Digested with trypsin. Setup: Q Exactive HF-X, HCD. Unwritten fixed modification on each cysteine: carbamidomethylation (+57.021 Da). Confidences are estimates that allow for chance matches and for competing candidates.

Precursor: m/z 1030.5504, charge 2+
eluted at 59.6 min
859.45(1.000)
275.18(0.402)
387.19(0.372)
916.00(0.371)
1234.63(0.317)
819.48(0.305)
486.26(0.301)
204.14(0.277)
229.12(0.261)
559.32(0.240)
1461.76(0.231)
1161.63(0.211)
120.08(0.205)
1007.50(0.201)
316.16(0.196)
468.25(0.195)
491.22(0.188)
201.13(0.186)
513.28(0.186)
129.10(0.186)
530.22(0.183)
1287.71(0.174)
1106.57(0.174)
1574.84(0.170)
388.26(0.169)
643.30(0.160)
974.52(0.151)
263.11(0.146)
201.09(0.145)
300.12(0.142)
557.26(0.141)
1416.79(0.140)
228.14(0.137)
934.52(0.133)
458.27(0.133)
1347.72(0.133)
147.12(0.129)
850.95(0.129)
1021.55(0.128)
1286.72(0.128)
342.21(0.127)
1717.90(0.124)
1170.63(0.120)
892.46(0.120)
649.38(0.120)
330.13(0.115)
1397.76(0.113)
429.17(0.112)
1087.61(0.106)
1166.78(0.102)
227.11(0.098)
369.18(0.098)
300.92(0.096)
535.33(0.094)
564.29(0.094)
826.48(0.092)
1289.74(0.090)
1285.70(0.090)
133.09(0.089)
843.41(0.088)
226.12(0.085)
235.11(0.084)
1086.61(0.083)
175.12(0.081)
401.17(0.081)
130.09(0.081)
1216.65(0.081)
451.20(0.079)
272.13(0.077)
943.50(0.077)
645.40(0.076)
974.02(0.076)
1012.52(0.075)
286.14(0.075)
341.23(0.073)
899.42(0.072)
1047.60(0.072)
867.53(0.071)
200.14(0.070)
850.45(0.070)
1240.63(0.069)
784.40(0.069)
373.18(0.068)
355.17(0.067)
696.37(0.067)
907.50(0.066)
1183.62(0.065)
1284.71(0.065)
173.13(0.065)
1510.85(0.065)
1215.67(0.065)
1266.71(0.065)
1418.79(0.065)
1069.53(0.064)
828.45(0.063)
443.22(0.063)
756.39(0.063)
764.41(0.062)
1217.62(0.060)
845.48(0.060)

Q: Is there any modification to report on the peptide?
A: Yes, it carries oxidation on M16.

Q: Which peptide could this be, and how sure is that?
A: SLDAVINIQVDQSLLM(+15.99)ER 99%

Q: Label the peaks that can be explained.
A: 387.19 b4, 1234.63 y10, 486.26 b5, 1461.76 y12, 1007.50 y8, 316.16 b3, 468.25 b5-H2O, 201.13 b2, 1106.57 y9, 1574.84 y13, 458.27 a5, 1347.72 y11, 1021.55 prec-H2O++, 1170.63 y10-CH4SO, 892.46 y7, 1397.76 y12-CH4SO, 369.18 b4-H2O, 564.29 y4, 826.48 b8, 175.12 y1, 451.20 y3, 943.50 y8-CH4SO, 286.14 internal DAV, 341.23 internal INI, 696.37 b7-NH3, 173.13 a2, 1510.85 y13-CH4SO, 828.45 y14-H2O++, 764.41 y6

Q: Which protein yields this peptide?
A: Adenylate kinase (adk, A0A1D2KD15, Brochothrix thermosphacta), residues 106 to 123.